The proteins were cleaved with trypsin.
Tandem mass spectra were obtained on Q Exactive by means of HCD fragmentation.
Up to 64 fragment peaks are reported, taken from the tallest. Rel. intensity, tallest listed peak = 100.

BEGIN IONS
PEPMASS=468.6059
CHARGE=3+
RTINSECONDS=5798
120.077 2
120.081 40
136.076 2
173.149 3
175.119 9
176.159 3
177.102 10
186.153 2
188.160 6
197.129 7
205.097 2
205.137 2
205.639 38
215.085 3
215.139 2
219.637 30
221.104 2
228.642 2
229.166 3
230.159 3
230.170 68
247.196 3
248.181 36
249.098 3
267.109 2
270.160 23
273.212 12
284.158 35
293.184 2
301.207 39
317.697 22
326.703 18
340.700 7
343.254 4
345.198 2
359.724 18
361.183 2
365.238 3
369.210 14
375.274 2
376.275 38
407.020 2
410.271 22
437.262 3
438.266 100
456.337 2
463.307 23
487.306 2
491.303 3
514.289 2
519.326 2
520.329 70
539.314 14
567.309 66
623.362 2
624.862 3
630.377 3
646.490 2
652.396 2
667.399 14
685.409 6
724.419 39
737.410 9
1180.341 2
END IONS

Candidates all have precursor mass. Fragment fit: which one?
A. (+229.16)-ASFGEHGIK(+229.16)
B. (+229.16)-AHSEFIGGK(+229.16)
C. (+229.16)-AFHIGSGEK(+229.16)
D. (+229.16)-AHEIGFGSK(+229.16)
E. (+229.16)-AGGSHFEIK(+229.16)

D

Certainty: confident, 99%
Fragment ions:
* 120.081 = imm. F
* 177.102 = int GF-CO
* 205.097 = int GF
* 219.637 = b2^2
* 230.170 = intact tag
* 249.098 = int HE-H2O
* 267.109 = int HE
* 273.212 = a1
* 284.158 = b3^2
* 301.207 = b1
* 340.700 = b4^2
* 369.210 = b5^2
* 376.275 = y1
* 410.271 = a2
* 438.266 = b2
* 463.307 = y2
* 520.329 = y3
* 539.314 = a3
* 567.309 = b3
* 667.399 = y4
* 724.419 = y5
* 737.410 = b5